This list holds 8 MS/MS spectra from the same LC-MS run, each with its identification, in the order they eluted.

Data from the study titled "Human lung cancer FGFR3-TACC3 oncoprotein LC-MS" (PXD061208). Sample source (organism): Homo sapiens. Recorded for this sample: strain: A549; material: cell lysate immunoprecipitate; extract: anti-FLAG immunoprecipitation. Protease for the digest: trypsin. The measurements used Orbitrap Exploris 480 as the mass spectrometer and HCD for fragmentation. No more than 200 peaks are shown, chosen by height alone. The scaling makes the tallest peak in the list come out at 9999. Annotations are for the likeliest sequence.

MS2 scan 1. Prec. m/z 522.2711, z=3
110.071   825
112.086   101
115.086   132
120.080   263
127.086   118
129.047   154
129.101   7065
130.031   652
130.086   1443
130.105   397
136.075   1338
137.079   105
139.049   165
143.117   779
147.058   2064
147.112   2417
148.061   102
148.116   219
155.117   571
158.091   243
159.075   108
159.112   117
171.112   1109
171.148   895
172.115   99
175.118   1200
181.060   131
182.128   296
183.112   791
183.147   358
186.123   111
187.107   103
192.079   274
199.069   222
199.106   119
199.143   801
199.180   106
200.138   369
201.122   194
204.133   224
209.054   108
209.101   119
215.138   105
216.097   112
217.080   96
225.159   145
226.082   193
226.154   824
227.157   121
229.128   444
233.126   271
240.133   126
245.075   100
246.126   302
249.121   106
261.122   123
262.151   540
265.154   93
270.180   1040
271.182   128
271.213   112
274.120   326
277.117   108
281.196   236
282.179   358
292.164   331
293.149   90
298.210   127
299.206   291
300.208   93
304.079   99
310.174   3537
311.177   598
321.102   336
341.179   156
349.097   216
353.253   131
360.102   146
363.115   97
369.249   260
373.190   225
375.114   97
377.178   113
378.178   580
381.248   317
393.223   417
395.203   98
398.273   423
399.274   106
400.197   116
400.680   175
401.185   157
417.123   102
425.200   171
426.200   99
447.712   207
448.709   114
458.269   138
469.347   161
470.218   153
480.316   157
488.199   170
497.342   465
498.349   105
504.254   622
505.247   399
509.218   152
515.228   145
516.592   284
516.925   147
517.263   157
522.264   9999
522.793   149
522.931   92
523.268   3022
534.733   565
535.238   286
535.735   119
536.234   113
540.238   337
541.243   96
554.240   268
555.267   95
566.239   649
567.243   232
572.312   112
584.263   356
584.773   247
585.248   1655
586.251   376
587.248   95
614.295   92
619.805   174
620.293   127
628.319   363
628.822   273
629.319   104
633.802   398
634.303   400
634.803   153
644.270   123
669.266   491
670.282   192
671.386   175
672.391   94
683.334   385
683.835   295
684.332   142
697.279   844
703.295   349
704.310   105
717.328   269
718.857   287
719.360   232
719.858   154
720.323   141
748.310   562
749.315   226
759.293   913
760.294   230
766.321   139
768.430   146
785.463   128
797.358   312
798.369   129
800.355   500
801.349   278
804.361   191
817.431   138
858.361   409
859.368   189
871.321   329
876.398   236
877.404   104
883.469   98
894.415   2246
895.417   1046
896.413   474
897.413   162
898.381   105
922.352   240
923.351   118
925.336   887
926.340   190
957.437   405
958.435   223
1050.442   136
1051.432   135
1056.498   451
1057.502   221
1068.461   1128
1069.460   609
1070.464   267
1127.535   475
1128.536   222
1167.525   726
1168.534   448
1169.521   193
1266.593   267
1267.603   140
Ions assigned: 147.112 y1, 310.174 y2, 425.200 y3, 554.240 y4, 669.266 y5, 797.358 y6, 894.415 y7, 447.712 y7^2+, 1068.461 y8, 534.733 y8^2+, 1167.525 y9, 584.263 y9^2+, 1266.593 y10, 633.802 y10^2+, 683.334 y11^2+, 718.857 y12^2+, 200.138 b2, 299.206 b3, 398.273 b4, 497.342 b5, 671.386 b6, 768.430 b7, 628.319 b11^2+, 129.101 y1-18, 130.086 y1-17, 292.164 y2-18, 293.149 y2-17, 536.234 y4-18, 876.398 y7-18, 1050.442 y8-18, 182.128 b2-18, 183.112 b2-17, 281.196 b3-18, 282.179 b3-17, 381.248 b4-17, 480.316 b5-17, 619.805 b11-17^2+, 271.213 a3, 469.347 a5, 516.592 p-17^3+, 270.180 internal AVV, 298.210 internal VVV, 341.179 internal PKD, 360.102 internal DED, 369.249 internal AVVV, 373.190 internal VVC[+71.0371], 400.197 internal C[+71.0371]PK, 470.218 internal PKDE, 488.199 internal KDED, 515.228 internal C[+71.0371]PKD, 585.248 internal PKDED, 748.310 internal PKDEDY, 136.075 immonium Y, 130.105 y1-18 M+1, 137.079 immonium Y M+1, 148.116 y1 M+1, 271.182 internal AVV M+1, 300.208 b3 M+1, 311.177 y2 M+1, 399.274 b4 M+1, 426.200 y3 M+1, 498.349 b5 M+1, 516.925 p-17^3+ M+1, 517.263 p-17^3+ M+2, 535.238 y8^2+ M+1, 535.735 y8^2+ M+2, 586.251 internal PKDED M+1, 628.822 b11^2+ M+1, 629.319 b11^2+ M+2, 634.303 y10^2+ M+1, 634.803 y10^2+ M+2, 672.391 b6 M+1, 683.835 y11^2+ M+1, 684.332 y11^2+ M+2, 719.360 y12^2+ M+1, 719.858 y12^2+ M+2, 749.315 internal PKDEDY M+1, 877.404 y7-18 M+1, 895.417 y7 M+1, 896.413 y7 M+2, 897.413 y7 M+3, 1069.460 y8 M+1, 1070.464 y8 M+2, 1168.534 y9 M+1, 1267.603 y10 M+1
Potential peptides:
- KAVVVC[+71.0371]PKDEDYK - good, 90%
Protein match: Heterogeneous nuclear ribonucleoprotein U (HNRNPU, Q00839)

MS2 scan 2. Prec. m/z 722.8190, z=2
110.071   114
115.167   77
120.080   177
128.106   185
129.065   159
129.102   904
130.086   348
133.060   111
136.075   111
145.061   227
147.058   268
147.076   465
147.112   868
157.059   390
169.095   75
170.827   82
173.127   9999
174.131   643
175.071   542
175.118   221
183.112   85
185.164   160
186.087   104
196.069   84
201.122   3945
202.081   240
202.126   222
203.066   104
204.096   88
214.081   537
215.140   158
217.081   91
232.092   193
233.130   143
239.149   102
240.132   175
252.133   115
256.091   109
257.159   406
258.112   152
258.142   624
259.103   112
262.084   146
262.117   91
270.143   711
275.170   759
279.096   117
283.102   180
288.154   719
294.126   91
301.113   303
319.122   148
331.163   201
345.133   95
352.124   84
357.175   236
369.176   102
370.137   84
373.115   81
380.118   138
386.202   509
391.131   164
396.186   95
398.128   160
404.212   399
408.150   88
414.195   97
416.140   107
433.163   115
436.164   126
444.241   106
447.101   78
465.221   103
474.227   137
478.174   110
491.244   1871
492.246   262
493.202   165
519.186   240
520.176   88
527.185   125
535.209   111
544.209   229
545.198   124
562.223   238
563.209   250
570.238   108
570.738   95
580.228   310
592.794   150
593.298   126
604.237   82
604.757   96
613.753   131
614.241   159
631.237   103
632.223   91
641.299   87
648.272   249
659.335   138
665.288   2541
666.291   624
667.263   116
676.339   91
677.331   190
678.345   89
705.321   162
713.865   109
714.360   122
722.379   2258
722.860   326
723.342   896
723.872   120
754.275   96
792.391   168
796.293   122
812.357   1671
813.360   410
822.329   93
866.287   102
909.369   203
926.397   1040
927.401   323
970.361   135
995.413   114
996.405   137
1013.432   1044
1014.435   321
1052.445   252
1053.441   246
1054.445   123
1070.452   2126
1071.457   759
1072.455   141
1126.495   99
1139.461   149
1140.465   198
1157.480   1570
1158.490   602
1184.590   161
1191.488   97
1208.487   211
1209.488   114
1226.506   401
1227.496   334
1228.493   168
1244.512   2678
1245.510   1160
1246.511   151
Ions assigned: 147.112 y1, 275.170 y2, 404.212 y3, 491.244 y4, 665.288 y5, 812.357 y6, 926.397 y7, 1013.432 y8, 1070.452 y9, 1157.480 y10, 1244.512 y11, 201.122 b2, 288.154 b3, 129.102 y1-18, 130.086 y1-17, 257.159 y2-18, 258.142 y2-17, 386.202 y3-18, 909.369 y7-17, 995.413 y8-18, 996.405 y8-17, 1052.445 y9-18, 1140.465 y10-17, 570.238 y10-18^2+, 1226.506 y11-18, 613.753 y11-18^2+, 183.112 b2-18, 270.143 b3-18, 357.175 b4-18, 414.195 b5-18, 173.127 a2, 145.061 internal SG, 147.076 internal SS-28, 157.059 internal SS-18, 175.071 internal SS, 202.081 internal SN, 214.081 internal SSG-18, 217.081 internal SE, 232.092 internal SSG, 259.103 internal GSN, 262.084 internal C[+71.0371]S, 262.117 internal NF, 319.122 internal SSGS, 436.164 internal NFC[+71.0371], 519.186 internal C[+71.0371]SEQ, 120.080 immonium F, 174.131 a2 M+1, 202.126 b2 M+1, 492.246 y4 M+1, 570.738 y10-18^2+ M+1, 666.291 y5 M+1, 813.360 y6 M+1, 927.401 y7 M+1, 1014.435 y8 M+1, 1053.441 y9-18 M+1, 1054.445 y9-18 M+2, 1071.457 y9 M+1, 1072.455 y9 M+2, 1158.490 y10 M+1, 1245.510 y11 M+1, 1246.511 y11 M+2
Potential peptides:
- SLSSGSNFC[+71.0371]SEQK - good, 90%
Protein match: Methyl-CpG-binding domain protein 4 (MBD4, O95243)

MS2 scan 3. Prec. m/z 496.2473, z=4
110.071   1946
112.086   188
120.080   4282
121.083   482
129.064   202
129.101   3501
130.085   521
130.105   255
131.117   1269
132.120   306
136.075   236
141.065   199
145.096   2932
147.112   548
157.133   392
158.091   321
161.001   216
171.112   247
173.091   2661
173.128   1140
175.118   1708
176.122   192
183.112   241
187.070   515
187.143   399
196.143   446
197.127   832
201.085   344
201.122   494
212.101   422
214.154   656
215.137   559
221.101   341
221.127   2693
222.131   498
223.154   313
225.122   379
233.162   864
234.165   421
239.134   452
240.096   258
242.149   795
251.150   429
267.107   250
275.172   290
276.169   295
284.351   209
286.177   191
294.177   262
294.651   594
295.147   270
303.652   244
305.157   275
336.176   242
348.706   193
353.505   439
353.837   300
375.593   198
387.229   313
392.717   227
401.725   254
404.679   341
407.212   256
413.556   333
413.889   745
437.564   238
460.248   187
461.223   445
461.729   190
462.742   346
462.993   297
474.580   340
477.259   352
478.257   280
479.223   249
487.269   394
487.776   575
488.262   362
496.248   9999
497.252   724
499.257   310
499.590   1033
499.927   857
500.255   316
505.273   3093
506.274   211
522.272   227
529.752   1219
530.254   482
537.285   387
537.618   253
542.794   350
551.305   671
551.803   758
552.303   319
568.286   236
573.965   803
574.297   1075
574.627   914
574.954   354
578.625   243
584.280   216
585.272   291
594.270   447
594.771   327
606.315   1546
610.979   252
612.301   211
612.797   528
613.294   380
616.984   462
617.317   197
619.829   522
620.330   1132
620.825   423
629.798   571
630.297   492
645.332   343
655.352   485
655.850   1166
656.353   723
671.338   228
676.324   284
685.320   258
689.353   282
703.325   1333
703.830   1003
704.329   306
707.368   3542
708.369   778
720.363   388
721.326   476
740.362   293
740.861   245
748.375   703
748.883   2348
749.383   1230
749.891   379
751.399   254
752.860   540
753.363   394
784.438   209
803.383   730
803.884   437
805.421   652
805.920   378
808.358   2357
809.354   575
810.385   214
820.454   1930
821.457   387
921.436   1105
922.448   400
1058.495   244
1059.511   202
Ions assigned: 175.118 y1, 477.259 y3, 239.134 y3^2+, 303.652 y4^2+, 721.326 y5, 808.358 y6, 404.679 y6^2+, 921.436 y7, 461.223 y7^2+, 1058.495 y8, 529.752 y8^2+, 353.505 y8^3+, 594.270 y9^2+, 629.798 y10^2+, 703.325 y11^2+, 752.860 y12^2+, 803.383 y13^2+, 578.625 y14^3+, 462.742 b8^2+, 158.091 y1-17, 294.651 y4-18^2+, 585.272 y9-18^2+, 460.248 b4-18, 707.368 b6-17, 522.272 b9-18^2+, 221.127 a2, 496.248 p^4+, 110.071 immonium H, 112.086 immonium R-17, 120.080 immonium F, 121.083 immonium F M+1, 176.122 y1 M+1, 222.131 a2 M+1, 353.837 y8^3+ M+1, 461.729 y7^2+ M+1, 530.254 y8^2+ M+1, 594.771 y9^2+ M+1, 630.297 y10^2+ M+1, 703.830 y11^2+ M+1, 704.329 y11^2+ M+2, 708.369 b6-17 M+1, 753.363 y12^2+ M+1, 803.884 y13^2+ M+1, 809.354 y6 M+1
Potential peptides:
- TFKTVFAEHISDEC[+71.0371]KR - good, 90%
Protein match: Large ribosomal subunit protein uL3 (RPL3, P39023)

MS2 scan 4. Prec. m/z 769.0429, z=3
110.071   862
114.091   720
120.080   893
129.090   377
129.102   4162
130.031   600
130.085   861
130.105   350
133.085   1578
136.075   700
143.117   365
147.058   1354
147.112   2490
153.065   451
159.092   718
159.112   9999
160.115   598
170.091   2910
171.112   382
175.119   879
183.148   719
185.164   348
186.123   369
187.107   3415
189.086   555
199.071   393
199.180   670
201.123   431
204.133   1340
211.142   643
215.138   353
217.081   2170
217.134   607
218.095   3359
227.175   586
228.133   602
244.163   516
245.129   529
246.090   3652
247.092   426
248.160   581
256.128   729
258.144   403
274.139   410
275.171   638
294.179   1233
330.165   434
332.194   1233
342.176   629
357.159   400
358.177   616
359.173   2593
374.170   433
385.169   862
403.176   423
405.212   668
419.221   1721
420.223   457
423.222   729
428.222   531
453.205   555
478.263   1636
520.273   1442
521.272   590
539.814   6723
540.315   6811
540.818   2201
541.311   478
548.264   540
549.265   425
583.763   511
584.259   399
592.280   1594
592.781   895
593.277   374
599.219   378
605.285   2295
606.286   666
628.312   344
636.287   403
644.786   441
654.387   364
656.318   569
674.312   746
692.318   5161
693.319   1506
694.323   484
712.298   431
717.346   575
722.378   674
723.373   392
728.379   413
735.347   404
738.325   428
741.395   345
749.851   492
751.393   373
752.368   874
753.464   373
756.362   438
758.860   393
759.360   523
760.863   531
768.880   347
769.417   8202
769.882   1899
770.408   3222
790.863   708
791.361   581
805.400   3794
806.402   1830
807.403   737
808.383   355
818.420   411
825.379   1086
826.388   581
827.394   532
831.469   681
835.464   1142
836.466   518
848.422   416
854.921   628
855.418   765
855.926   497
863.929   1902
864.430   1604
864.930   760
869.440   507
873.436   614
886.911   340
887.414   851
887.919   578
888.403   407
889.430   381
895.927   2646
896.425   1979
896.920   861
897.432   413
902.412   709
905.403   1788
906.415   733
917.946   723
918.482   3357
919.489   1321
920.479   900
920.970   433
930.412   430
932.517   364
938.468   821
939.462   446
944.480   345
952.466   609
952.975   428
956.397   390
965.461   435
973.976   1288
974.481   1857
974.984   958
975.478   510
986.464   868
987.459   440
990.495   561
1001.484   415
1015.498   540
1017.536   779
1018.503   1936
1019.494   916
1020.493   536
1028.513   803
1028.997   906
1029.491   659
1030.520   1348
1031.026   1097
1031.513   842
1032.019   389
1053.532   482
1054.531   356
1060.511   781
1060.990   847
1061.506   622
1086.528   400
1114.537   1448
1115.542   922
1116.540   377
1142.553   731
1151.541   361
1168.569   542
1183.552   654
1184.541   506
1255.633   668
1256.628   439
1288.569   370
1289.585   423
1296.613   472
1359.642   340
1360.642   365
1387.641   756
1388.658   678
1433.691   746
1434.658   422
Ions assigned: 147.112 y1, 204.133 y2, 275.171 y3, 332.194 y4, 419.221 y5, 548.264 y6, 605.285 y7, 692.318 y8, 805.400 y9, 918.482 y10, 1433.691 y14, 717.346 y14^2+, 973.976 y18^2+, 1030.520 y19^2+, 246.090 b2, 359.173 b3, 986.464 b8, 1114.537 b9, 1288.569 b10, 644.786 b10^2+, 1387.641 b11, 129.102 y1-18, 130.085 y1-17, 186.123 y2-18, 187.107 y2-17, 258.144 y3-17, 674.312 y8-18, 965.461 y18-17^2+, 218.095 a2, 1086.528 a9, 1359.642 a11, 130.105 y1-18 M+1, 247.092 b2 M+1, 420.223 y5 M+1, 606.286 y7 M+1, 693.319 y8 M+1, 694.323 y8 M+2, 806.402 y9 M+1, 807.403 y9 M+2, 919.489 y10 M+1, 974.481 y18^2+ M+1, 974.984 y18^2+ M+2, 975.478 y18^2+ M+3, 987.459 b8 M+1, 1031.026 y19^2+ M+1, 1115.542 b9 M+1, 1116.540 b9 M+2, 1360.642 a11 M+1
Potential peptides:
- NMIIDRENQC[+71.0371]VIISGESGAGK - good, 90%
Protein match: Unconventional myosin-Ie (MYO1E, Q12965)

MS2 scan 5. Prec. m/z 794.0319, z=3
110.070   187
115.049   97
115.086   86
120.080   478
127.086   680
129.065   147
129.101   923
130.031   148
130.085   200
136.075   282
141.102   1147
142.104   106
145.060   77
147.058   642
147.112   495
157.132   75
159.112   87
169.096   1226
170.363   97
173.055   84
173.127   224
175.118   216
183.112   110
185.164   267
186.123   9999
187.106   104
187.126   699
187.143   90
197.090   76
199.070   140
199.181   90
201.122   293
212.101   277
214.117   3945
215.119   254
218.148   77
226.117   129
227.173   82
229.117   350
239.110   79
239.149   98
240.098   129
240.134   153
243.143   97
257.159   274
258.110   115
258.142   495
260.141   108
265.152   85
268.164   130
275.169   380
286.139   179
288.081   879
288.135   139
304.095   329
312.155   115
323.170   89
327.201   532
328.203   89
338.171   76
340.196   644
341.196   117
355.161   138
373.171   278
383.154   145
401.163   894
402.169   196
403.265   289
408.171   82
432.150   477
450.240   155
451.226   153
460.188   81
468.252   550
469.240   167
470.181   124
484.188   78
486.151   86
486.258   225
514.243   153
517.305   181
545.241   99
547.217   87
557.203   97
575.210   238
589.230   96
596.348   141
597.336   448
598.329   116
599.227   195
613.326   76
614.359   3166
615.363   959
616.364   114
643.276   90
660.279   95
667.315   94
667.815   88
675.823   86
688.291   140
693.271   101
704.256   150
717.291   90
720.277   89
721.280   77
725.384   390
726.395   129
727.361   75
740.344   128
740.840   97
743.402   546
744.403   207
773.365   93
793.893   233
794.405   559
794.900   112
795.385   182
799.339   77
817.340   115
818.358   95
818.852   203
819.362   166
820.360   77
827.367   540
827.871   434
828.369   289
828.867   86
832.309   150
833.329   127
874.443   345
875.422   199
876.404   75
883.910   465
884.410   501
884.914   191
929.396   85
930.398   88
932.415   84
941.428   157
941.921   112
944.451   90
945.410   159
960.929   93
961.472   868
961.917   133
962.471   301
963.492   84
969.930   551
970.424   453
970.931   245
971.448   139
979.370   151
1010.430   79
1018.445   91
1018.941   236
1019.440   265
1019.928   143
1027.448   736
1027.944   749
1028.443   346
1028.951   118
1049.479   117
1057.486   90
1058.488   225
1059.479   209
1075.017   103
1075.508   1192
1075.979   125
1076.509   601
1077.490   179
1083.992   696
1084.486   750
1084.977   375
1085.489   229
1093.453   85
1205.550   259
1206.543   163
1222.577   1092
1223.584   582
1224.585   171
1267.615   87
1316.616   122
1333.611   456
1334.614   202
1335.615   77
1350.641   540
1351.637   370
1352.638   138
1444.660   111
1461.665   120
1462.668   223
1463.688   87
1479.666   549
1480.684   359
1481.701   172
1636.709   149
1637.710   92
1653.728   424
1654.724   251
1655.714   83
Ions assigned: 147.112 y1, 275.169 y2, 403.265 y3, 517.305 y4, 614.359 y5, 743.402 y6, 874.443 y7, 961.472 y8, 1075.508 y9, 1222.577 y10, 1350.641 y11, 675.823 y11^2+, 740.344 y12^2+, 1653.728 y13, 827.367 y13^2+, 883.910 y14^2+, 941.428 y15^2+, 969.930 y16^2+, 1027.448 y17^2+, 1083.992 y18^2+, 214.117 b2, 327.201 b3, 727.361 b7, 129.101 y1-18, 130.085 y1-17, 257.159 y2-18, 258.142 y2-17, 597.336 y5-17, 725.384 y6-18, 944.451 y8-17, 1058.488 y9-17, 1205.550 y10-17, 1333.611 y11-17, 667.315 y11-17^2+, 1461.665 y12-18, 1462.668 y12-17, 1636.709 y13-17, 818.358 y13-18^2+, 818.852 y13-17^2+, 932.415 y15-18^2+, 960.929 y16-18^2+, 1018.445 y17-18^2+, 1018.941 y17-17^2+, 197.090 b2-17, 186.123 a2, 145.060 internal DG-28, 173.055 internal DG, 201.122 internal ID-28, 212.101 internal PN, 229.117 internal ID, 243.143 internal NK, 260.141 internal LC[+71.0371]-28, 286.139 internal IDG, 288.081 internal DGD, 288.135 internal LC[+71.0371], 304.095 internal C[+71.0371]E, 340.196 internal PNK, 401.163 internal IDGD, 432.150 internal C[+71.0371]EQ, 468.252 internal PNKQ, 469.240 internal EPNK, 120.080 immonium F, 187.126 a2 M+1, 215.119 b2 M+1, 328.203 b3 M+1, 341.196 internal PNK M+1, 402.169 internal IDGD M+1, 615.363 y5 M+1, 616.364 y5 M+2, 667.815 y11-17^2+ M+1, 740.840 y12^2+ M+1, 744.403 y6 M+1, 827.871 y13^2+ M+1, 828.369 y13^2+ M+2, 828.867 y13^2+ M+3, 884.410 y14^2+ M+1, 884.914 y14^2+ M+2, 962.471 y8 M+1, 970.424 y16^2+ M+1, 970.931 y16^2+ M+2, 1019.440 y17-17^2+ M+1, 1027.944 y17^2+ M+1, 1028.443 y17^2+ M+2, 1028.951 y17^2+ M+3, 1076.509 y9 M+1, 1084.486 y18^2+ M+1, 1206.543 y10-17 M+1, 1223.584 y10 M+1, 1224.585 y10 M+2, 1334.614 y11-17 M+1, 1335.615 y11-17 M+2, 1351.637 y11 M+1, 1352.638 y11 M+2, 1637.710 y13-17 M+1, 1654.724 y13 M+1, 1655.714 y13 M+2
Potential peptides:
- NVIDGDLC[+71.0371]EQFNSMEPNKQK - good, 90%
Protein match: Splicing factor 3B subunit 3 (SF3B3, Q15393)

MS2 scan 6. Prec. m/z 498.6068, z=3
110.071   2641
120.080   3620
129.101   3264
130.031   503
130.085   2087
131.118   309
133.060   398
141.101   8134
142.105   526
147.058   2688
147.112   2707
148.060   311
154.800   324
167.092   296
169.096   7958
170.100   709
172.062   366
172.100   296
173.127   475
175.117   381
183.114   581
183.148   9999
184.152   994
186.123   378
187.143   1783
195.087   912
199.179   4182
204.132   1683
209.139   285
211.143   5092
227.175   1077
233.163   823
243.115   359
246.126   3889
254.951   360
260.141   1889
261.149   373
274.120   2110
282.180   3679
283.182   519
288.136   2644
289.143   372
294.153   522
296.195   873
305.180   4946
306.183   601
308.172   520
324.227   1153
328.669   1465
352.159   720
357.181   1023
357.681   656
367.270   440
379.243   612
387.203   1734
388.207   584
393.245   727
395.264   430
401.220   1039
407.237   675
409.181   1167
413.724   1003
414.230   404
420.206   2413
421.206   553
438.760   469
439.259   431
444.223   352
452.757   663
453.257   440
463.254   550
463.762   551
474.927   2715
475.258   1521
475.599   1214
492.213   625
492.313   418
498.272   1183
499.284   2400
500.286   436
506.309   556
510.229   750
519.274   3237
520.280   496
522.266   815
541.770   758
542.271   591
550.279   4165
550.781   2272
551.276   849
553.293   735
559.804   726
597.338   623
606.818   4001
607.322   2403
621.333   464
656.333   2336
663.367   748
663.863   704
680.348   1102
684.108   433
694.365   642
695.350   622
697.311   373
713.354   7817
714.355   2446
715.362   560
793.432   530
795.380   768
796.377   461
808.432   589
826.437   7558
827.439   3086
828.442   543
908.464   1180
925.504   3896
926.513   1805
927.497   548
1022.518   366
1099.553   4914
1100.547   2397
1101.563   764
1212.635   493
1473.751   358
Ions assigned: 147.112 y1, 204.132 y2, 305.180 y3, 420.206 y4, 519.274 y5, 260.141 y5^2+, 656.333 y6, 328.669 y6^2+, 713.354 y7, 357.181 y7^2+, 826.437 y8, 413.724 y8^2+, 925.504 y9, 463.254 y9^2+, 1099.553 y10, 550.279 y10^2+, 1212.635 y11, 606.818 y11^2+, 663.367 y12^2+, 474.927 y13^3+, 169.096 b2, 282.180 b3, 395.264 b4, 129.101 y1-18, 130.085 y1-17, 186.123 y2-18, 695.350 y7-18, 808.432 y8-18, 541.770 y10-17^2+, 141.101 a2, 367.270 a4, 167.092 internal GH-28, 183.148 internal PI-28, 195.087 internal GH, 199.179 internal II-28, 211.143 internal PI, 227.175 internal II, 246.126 internal C[+71.0371]V-28, 274.120 internal C[+71.0371]V, 288.136 internal IC[+71.0371], 294.153 internal GHV, 308.172 internal LGH, 324.227 internal PII, 352.159 internal HVD, 387.203 internal IC[+71.0371]V, 401.220 internal IIC[+71.0371], 407.237 internal VLGH, 409.181 internal GHVD, 444.223 internal C[+71.0371]VLG, 498.272 internal PIIC[+71.0371], 500.286 internal IIC[+71.0371]V, 597.338 internal PIIC[+71.0371]V, 110.071 immonium H, 142.105 a2 M+1, 170.100 b2 M+1, 184.152 internal PI-28 M+1, 283.182 b3 M+1, 306.183 y3 M+1, 357.681 y7^2+ M+1, 388.207 internal IC[+71.0371]V M+1, 414.230 y8^2+ M+1, 421.206 y4 M+1, 475.258 y13^3+ M+1, 520.280 y5 M+1, 542.271 y10-17^2+ M+1, 550.781 y10^2+ M+1, 607.322 y11^2+ M+1, 714.355 y7 M+1, 715.362 y7 M+2, 827.439 y8 M+1, 828.442 y8 M+2, 926.513 y9 M+1
Potential peptides:
- APIIC[+71.0371]VLGHVDTGK - good, 90%
Protein match: Eukaryotic translation initiation factor 5B (EIF5B, O60841)

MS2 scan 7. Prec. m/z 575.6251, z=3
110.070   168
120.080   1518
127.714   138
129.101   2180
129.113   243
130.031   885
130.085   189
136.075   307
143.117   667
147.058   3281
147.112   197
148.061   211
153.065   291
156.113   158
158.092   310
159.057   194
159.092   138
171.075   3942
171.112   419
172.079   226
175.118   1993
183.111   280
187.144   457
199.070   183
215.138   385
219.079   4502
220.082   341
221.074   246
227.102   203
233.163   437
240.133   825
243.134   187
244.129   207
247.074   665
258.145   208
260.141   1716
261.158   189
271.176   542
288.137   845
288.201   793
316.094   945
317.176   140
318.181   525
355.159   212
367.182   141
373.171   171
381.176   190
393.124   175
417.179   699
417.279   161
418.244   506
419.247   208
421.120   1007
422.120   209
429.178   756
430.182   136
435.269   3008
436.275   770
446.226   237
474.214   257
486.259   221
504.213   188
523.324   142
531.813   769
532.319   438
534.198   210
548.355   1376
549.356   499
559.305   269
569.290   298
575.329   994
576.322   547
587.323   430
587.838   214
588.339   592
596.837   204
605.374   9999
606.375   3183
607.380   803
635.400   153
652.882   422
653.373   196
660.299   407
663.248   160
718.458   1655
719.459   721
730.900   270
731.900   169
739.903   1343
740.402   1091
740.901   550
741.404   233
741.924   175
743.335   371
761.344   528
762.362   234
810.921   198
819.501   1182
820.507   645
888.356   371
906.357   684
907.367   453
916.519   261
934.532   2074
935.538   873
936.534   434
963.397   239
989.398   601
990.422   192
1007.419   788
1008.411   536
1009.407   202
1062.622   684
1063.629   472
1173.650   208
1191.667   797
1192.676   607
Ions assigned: 175.118 y1, 288.201 y2, 435.269 y3, 548.355 y4, 605.374 y5, 718.458 y6, 819.501 y7, 934.532 y8, 1062.622 y9, 531.813 y9^2+, 1191.667 y10, 652.882 y11^2+, 739.903 y12^2+, 247.074 b2, 421.120 b3, 534.198 b4, 663.248 b5, 906.357 b7, 1007.419 b8, 504.213 b8^2+, 158.092 y1-17, 271.176 y2-17, 418.244 y3-17, 588.339 y5-17, 916.519 y8-18, 1173.650 y10-18, 587.323 y10-18^2+, 587.838 y10-17^2+, 730.900 y12-18^2+, 888.356 b7-18, 989.398 b8-18, 219.079 a2, 393.124 a3, 143.117 internal LG-28, 171.112 internal LG, 187.144 internal TL-28, 215.138 internal TL, 233.163 internal LF-28, 240.133 internal EK-18, 243.134 internal LE, 244.129 internal KD, 258.145 internal EK, 260.141 internal C[+71.0371]L-28, 261.158 internal LF, 288.137 internal C[+71.0371]L, 318.181 internal GLF, 355.159 internal EKD-18, 373.171 internal EKD, 417.179 internal C[+71.0371]LE, 474.214 internal EKDT, 120.080 immonium F, 129.113 immonium R, 220.082 a2 M+1, 419.247 y3-17 M+1, 422.120 b3 M+1, 436.275 y3 M+1, 532.319 y9^2+ M+1, 549.356 y4 M+1, 606.375 y5 M+1, 607.380 y5 M+2, 719.459 y6 M+1, 740.402 y12^2+ M+1, 740.901 y12^2+ M+2, 741.404 y12^2+ M+3, 820.507 y7 M+1, 907.367 b7 M+1, 935.538 y8 M+1, 936.534 y8 M+2, 1063.629 y9 M+1, 1192.676 y10 M+1
Potential peptides:
- DMC[+71.0371]LEKDTLGLFLR - good, 90%
Protein match: U5 small nuclear ribonucleoprotein 200 kDa helicase (SNRNP200, O75643)

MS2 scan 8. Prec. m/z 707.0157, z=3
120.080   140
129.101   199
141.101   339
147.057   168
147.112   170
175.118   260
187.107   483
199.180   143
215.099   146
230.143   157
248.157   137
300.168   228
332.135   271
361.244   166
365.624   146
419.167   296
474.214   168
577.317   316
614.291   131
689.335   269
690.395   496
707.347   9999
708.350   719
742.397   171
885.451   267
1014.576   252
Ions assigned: 147.112 y1, 248.157 y2, 361.244 y3, 577.317 y5, 690.395 y6, 1014.576 y9, 300.168 b2, 474.214 b3, 129.101 y1-18, 120.080 immonium F
Potential peptides:
- IWC[+71.0371]FGPDGTGPNILTDITK - good, 90%
Protein match: Elongation factor 2 (EEF2, P13639)